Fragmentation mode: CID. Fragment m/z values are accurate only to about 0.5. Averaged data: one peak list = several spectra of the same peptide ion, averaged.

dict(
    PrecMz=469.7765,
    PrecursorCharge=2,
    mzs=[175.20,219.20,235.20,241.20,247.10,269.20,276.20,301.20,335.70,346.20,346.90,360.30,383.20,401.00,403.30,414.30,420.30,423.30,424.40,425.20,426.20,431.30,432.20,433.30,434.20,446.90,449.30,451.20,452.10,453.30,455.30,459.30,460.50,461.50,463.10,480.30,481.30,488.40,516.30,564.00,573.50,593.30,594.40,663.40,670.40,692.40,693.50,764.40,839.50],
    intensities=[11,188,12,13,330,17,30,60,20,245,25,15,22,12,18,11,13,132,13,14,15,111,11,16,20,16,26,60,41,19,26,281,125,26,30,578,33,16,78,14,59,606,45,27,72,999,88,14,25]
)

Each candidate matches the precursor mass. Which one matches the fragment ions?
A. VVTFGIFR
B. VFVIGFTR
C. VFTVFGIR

B = VFVIGFTR.

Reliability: 99%
Interpreted peaks: 276.20 y2; 423.30 y3; 480.30 y4; 593.30 y5; 692.40 y6; 346.90 y6^2; 839.50 y7; 247.10 b2; 346.20 b3; 459.30 b4; 516.30 b5; 663.40 b6; 219.20 a2; 431.30 a4; 424.40 y3+i; 481.30 y4+i; 594.40 y5+i; 693.50 y6+i